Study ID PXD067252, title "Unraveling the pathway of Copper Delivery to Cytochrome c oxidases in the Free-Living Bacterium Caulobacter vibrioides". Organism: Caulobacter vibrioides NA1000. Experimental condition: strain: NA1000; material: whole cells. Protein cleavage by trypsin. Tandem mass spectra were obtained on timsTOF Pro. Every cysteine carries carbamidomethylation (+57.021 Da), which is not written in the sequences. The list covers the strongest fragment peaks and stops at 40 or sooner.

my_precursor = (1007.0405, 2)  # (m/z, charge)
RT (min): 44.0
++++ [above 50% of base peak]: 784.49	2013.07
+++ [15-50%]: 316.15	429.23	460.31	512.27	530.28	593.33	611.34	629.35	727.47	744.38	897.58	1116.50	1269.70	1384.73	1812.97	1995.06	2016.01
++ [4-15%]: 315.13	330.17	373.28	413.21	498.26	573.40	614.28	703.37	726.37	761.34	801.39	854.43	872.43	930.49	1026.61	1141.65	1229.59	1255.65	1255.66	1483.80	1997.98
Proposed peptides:
1) TVDLTVDGADEIGPGLSLIK	0.99
Mods: none
Precursor mass error: -0.6 ppm
Intensity explained: 79%
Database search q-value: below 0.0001
Protein match: Ribose-5-phosphate isomerase A (rpiA, B8GYT0)
Residues: 75-94
Neutral mass: 2012.066 Da
Residues whose order the peaks leave open: T1-V2, P14-G15, L18-K20
Ions assigned:
b3	316.15
int DLT	330.17
y3	373.28
b4	429.23
y4	460.31
b5-H2O	512.27
b5	530.28
y5	573.40
b6-H2O	611.34
b6	629.35
b7-H2O	726.37
y7	727.47
b7	744.38
y8	784.49
b8	801.39
b9-H2O	854.43
b9	872.43
y9	897.58
y10	1026.61
b11	1116.50
y11	1141.65
b12	1229.59
y13	1269.70
y14	1384.73
y15	1483.80
y18	1812.97
parent	2013.07